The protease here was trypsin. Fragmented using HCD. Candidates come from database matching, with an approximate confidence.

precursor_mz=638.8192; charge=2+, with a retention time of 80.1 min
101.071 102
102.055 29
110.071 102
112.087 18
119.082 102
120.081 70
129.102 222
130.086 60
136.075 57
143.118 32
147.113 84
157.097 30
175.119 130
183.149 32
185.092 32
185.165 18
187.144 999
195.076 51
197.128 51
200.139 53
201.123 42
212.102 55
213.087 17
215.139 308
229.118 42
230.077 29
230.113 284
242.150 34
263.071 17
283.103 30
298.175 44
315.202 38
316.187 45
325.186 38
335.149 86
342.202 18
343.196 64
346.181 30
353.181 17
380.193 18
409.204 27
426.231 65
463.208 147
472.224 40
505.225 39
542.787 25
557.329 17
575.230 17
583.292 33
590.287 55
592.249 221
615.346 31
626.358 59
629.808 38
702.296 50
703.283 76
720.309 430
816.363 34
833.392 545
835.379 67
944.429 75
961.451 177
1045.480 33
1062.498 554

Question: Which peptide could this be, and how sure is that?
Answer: {"TITQLQEQC[+57.0215]R": "firm"}

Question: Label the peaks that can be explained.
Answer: 101.071 (imm(Q)), 102.055 (imm(E)), 112.087 (imm(R-17)), 175.119 (y1), 187.144 (a2), 197.128 (b2-18), 212.102 (internal-TQ-18), 215.139 (b2), 230.113 (internal-TQ), 242.150 (internal-QL), 298.175 (b3-18), 316.187 (b3), 325.186 (internal-ITQ-18), 335.149 (y2), 343.196 (internal-ITQ), 426.231 (b4-18), 463.208 (y3), 472.224 (y7-18^2), 557.329 (b5), 592.249 (y4), 629.808 (parent-18^2), 702.296 (y5-18), 703.283 (y5-17), 720.309 (y5), 816.363 (y6-17), 833.392 (y6), 944.429 (y7-17), 961.451 (y7), 1045.480 (y8-17), 1062.498 (y8)

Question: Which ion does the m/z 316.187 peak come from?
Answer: m/z 316.187 is labelled b3, which refers to the first 3 residues (TIT), charge 1+.

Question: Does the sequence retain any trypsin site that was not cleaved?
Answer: Missed sites: 0.

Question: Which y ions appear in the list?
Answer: y1, y2, y3, y4, y5, y6, y7 and y8.

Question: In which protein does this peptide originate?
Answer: Coiled-coil domain-containing protein 183 (CCDC183, Q5T5S1), residues 18 to 27.